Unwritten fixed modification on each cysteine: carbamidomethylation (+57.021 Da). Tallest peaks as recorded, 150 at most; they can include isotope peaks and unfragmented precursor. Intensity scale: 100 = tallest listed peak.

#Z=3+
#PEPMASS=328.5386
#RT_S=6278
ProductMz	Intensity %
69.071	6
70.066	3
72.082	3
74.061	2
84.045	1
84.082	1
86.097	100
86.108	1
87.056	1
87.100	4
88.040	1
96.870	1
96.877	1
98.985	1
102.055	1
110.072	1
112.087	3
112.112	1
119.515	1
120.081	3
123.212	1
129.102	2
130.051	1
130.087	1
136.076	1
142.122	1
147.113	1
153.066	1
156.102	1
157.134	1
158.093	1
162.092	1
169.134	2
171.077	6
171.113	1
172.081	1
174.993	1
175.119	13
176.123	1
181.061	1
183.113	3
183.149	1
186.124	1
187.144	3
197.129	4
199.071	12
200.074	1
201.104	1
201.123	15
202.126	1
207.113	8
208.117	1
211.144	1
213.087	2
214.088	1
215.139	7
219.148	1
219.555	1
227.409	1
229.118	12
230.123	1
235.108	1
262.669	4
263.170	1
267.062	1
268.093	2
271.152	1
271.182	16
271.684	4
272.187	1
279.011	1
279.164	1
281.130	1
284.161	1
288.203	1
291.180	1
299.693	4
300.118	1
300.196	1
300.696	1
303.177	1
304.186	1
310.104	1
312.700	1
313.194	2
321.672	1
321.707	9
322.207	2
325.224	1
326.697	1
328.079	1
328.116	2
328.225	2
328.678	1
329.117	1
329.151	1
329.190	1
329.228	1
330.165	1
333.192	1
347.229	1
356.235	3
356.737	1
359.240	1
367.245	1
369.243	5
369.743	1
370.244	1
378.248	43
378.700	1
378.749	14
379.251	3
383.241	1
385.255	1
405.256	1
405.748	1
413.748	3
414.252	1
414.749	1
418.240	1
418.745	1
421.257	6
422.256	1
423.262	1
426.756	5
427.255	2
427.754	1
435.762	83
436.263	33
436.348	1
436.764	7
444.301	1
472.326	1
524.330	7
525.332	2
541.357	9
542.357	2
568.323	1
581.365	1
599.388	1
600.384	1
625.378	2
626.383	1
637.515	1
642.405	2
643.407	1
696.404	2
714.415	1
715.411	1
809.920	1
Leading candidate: IDLTPLRR
Assignment confidence: almost certain
Modifications: none
Chemical formula: C43H78N14O12
Calculated mass: 982.5924 Da
Mass error: +1.6 ppm
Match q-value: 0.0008
Stretches of unproven order: L6-R7
Marked peaks:
immonium P: 70.066
immonium T: 74.061
immonium L/I: 86.097
immonium L/I isotope: 87.100
immonium D: 88.040
immonium R-NH3: 112.087
y1-NH3: 158.093
y1: 175.119
y1 isotope: 176.123
internal PL-CO: 183.149
internal LT-CO: 187.144
internal LT-H2O: 197.129
a2: 201.123
a2 isotope: 202.126
internal PL: 211.144
internal LT: 215.139
b2: 229.118
b2 isotope: 230.123
y4-NH3++: 262.669
y4-NH3++ isotope: 263.170
y4++: 271.182
y4++ isotope: 271.684
y4++ 2nd isotope: 272.187
y5-H2O++: 312.700
y5-NH3++: 313.194
y5++: 321.707
y5++ isotope: 322.207
internal DLT: 330.165
internal PLR: 367.245
y6-H2O++: 369.243
y6-H2O++ isotope: 369.743
y6-H2O++ 2nd isotope: 370.244
y6++: 378.248
y6++ isotope: 378.749
y6++ 2nd isotope: 379.251
y7-H2O++: 426.756
y7-H2O++ isotope: 427.255
y7-H2O++ 2nd isotope: 427.754
y7++: 435.762
y7++ isotope: 436.263
y7++ 2nd isotope: 436.764
y3: 444.301
y4-NH3: 524.330
y4-NH3 isotope: 525.332
y4: 541.357
y4 isotope: 542.357
y5-NH3: 625.378
y5-NH3 isotope: 626.383
y5: 642.405
y5 isotope: 643.407

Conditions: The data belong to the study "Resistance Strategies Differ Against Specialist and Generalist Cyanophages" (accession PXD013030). Sample conditions: organism: Synechococcus; treatment: cyanophage infection. Peptides were produced with trypsin as the protease. The measurements used Q Exactive as the mass spectrometer and HCD for fragmentation.